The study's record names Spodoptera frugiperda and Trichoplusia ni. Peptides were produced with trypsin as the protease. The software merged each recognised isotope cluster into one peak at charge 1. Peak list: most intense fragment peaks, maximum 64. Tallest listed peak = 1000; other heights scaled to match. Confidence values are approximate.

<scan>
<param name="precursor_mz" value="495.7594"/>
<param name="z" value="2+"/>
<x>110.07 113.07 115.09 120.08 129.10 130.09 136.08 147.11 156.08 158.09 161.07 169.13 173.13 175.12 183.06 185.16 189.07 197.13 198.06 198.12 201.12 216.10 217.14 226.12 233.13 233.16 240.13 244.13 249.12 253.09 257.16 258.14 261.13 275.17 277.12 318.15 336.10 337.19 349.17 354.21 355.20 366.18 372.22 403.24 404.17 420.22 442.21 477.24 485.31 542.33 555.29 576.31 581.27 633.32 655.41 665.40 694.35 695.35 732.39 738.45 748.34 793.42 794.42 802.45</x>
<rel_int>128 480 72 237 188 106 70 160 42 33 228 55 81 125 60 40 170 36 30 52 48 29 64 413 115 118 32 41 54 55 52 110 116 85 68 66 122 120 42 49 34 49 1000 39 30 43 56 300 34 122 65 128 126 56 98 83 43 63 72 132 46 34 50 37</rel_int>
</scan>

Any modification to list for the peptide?
The answer is yes: oxidation on M3.

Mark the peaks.
y1 +K 147.11
y2 +Q 275.17
y3 +P 372.22
y4 +I 485.31
y5 +G 542.33
y6 +L 655.41
y7 +M[+15.9949] 802.45
b2 +GM 189.07
b3 +M[+15.9949] 336.10
y1-H2O 129.10
y1-NH3 130.09
y2-H2O 257.16
y2-NH3 258.14
y3-H2O 354.21
y3-NH3 355.20
y7-CH4SO 738.45
b5-CH4SO 442.21
b6-CH4SO 555.29
a2 161.07
internal M[+15.9949]LG 318.15

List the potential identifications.
* GMM[+15.9949]LGIPQK 99%

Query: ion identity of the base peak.
Identity of m/z 372.22: y3 - the last 3 residues (PQK), charge 1+.